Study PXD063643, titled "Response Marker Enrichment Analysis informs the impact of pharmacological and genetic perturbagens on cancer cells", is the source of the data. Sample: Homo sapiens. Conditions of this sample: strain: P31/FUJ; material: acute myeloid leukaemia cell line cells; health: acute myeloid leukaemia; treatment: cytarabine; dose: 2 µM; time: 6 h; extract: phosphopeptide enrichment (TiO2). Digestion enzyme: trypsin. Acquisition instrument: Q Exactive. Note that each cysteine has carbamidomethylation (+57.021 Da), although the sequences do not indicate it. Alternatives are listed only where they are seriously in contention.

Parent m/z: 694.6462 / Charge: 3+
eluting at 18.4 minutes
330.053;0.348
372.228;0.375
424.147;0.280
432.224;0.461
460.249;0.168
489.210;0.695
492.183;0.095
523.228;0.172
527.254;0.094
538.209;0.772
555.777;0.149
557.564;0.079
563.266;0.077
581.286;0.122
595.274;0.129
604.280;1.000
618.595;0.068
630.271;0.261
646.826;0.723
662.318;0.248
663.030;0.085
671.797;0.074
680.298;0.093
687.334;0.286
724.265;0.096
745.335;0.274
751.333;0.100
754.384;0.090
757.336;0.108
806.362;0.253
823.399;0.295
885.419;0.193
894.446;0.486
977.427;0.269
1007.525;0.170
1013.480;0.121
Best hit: RPS[+79.9663]HCELDLAEGHQPQK
ID confidence: 90%
Mods: phosphorylation on S3
Calculated mass: 2080.9150 Da
Error: +0.9 ppm
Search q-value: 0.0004
Source protein: Protein lyl-1 (LYL1, P12980)
Protein positions: 132-148
Species: Homo sapiens
Observed mass: 2080.917 Da
Peak labels: 372.228 -> y3; 424.147 -> b6^2; 460.249 -> b4-H3PO4; 489.210 -> b8-H3PO4^2; 538.209 -> b8^2; 581.286 -> b10-H3PO4^2; 630.271 -> b10^2; 823.399 -> y7; 894.446 -> y8; 977.427 -> b8-H3PO4; 1007.525 -> y9